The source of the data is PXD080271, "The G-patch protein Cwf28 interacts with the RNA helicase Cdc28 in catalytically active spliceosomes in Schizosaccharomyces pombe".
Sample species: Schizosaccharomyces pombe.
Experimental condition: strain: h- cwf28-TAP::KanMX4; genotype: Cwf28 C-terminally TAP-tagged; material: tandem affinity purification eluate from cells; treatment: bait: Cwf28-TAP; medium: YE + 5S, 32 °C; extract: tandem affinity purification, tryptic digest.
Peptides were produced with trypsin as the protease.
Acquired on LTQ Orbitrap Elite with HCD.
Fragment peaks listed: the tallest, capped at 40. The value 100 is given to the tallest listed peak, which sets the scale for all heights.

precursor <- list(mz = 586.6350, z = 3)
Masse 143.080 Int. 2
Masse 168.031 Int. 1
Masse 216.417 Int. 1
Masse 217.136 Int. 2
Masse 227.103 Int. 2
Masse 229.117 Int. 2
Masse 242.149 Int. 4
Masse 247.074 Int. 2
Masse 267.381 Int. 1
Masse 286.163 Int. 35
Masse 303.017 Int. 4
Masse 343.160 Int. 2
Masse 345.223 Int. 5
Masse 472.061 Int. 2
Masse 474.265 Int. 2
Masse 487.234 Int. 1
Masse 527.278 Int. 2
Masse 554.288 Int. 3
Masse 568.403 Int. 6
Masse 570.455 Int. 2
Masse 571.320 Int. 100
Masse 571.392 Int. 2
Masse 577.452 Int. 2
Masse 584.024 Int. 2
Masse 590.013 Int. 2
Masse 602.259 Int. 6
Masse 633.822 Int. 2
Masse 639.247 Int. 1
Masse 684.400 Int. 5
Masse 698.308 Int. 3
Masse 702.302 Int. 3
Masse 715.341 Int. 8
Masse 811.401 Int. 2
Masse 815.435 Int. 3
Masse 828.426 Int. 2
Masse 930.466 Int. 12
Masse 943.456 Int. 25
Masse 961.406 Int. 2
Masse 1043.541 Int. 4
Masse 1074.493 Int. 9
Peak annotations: {"571.32": "y5", "286.16": "y5^2", "943.46": "b9", "930.47": "y8", "1074.49": "b10", "715.34": "b7", "602.26": "b6", "684.40": "y6", "345.22": "y3", "1043.54": "y9", "242.15": "b3", "815.44": "y7", "698.31": "b7-NH3", "554.29": "y5-NH3", "474.27": "y4", "828.43": "b8", "227.10": "PE internal", "229.12": "DI internal", "247.07": "DM internal", "343.16": "NDI internal", "811.40": "b8-NH3", "143.08": "b2", "487.23": "b5"}
Possible sequences:
#1 AAVMNDILDMIPEGIR, probability 99%
Molecular formula: C75H128N20O24S2
Mass error: -1.1 ppm
Share of listed intensity explained: 86%
Protein match: Pre-mRNA-splicing factor spp42 (spp42, O14187)
Protein positions: 710-725
Species: Schizosaccharomyces pombe
Residues whose order the peaks leave open: M4-N5, G14-R16